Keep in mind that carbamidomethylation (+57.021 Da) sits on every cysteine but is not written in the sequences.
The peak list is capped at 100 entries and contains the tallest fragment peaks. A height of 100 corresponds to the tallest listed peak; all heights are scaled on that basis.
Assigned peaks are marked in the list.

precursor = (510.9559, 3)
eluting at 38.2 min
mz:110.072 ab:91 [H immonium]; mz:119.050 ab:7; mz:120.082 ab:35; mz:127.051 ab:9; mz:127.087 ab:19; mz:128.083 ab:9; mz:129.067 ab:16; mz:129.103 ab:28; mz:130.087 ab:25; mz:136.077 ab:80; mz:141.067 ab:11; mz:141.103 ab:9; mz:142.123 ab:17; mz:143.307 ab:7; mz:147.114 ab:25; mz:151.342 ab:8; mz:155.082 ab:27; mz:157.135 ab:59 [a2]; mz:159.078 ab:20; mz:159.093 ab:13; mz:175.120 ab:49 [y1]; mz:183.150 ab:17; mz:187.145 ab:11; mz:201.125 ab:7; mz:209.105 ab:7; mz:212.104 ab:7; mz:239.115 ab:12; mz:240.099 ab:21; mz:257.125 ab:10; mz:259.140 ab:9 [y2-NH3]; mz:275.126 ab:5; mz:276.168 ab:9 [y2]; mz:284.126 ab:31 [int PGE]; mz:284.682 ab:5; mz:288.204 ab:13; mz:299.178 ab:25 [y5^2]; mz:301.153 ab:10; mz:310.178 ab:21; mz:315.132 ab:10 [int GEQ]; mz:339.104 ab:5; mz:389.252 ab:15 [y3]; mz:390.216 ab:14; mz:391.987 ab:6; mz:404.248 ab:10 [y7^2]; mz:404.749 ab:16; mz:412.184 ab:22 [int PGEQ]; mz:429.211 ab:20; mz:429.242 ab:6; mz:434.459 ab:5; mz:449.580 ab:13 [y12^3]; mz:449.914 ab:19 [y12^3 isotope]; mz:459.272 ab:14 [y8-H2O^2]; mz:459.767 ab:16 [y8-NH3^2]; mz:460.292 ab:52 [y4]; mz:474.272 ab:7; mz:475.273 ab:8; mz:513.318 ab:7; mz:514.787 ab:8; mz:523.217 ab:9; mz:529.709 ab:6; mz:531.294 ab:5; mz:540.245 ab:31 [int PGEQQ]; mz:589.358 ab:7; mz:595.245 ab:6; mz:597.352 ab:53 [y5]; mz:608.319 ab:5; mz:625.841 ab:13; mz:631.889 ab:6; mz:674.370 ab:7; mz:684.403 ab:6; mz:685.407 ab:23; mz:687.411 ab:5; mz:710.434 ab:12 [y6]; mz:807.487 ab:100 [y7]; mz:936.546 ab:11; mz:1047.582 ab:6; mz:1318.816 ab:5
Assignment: ALPGEQQPLHALTR
Confidence in the match: high, 99%
PTMs: none
Chemical formula: C67H111N21O20
Calculated monoisotopic mass: 1529.8314 Da
Mass error: +9.4 ppm
Share of listed intensity explained: 47%
From protein: Insulin-like growth factor-binding protein 1 (IGFBP1, P08833)
Organism: Homo sapiens

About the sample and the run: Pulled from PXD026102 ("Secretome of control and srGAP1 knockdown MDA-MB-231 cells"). The sample under study is from Homo sapiens. Sample details: strain: MDA-MB-231; material: conditioned medium (secretome); health: breast cancer; time: 48 h conditioning. Proteolytic enzyme: trypsin. Acquisition instrument: Q Exactive HF.